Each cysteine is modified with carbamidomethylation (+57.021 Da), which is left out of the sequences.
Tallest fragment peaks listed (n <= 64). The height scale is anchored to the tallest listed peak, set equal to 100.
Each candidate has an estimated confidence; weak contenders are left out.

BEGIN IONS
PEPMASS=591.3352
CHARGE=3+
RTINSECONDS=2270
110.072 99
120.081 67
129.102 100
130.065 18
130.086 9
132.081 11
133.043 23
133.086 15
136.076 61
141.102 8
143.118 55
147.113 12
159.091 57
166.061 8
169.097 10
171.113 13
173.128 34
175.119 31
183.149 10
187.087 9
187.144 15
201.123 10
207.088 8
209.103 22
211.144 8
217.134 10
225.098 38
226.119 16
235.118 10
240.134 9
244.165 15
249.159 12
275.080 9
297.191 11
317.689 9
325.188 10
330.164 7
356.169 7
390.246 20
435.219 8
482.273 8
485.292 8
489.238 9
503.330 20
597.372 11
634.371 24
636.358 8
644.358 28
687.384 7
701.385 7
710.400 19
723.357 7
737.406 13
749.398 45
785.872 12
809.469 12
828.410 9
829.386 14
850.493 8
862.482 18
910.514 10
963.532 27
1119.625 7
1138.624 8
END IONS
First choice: KLGWPAGVTLDMISKR
Chance of being right: 99%
Runners-up: none
Mods: none; Molecular formula: C80H134N22O21S; Intensity explained: 33%; Protein: Low-density lipoprotein receptor-related protein 2 (LRP2, P98164); Location: 555-570; Precursor neutral mass: 1770.984 Da; Stretches of unproven order: K1-G3, P5-A6, S14-K15
Fragment ions:
141.102: b3-H2O++
159.091: W immonium
175.119: y1+
226.119: internal-PAG
317.689: y5++
325.188: internal-PAGV
330.164: internal-TLD
390.246: y3+
482.273: y8++
485.292: b4+
503.330: y4+
634.371: y5+
644.358: y12++
710.400: b7+
737.406: y13++
749.398: y6+
809.469: b8+
862.482: y7+
910.514: b9+
963.532: y8+
1119.625: y10+
1138.624: b11+

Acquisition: The sample was sourced from Homo sapiens. Recorded for this sample: material: urine; clinical group: healthy; extract: protein fraction (ultrafiltration retentate, digested); fraction: fraction 7-9; method: LC-MS/MS, Q Exactive. The spectra were recorded with HCD fragmentation.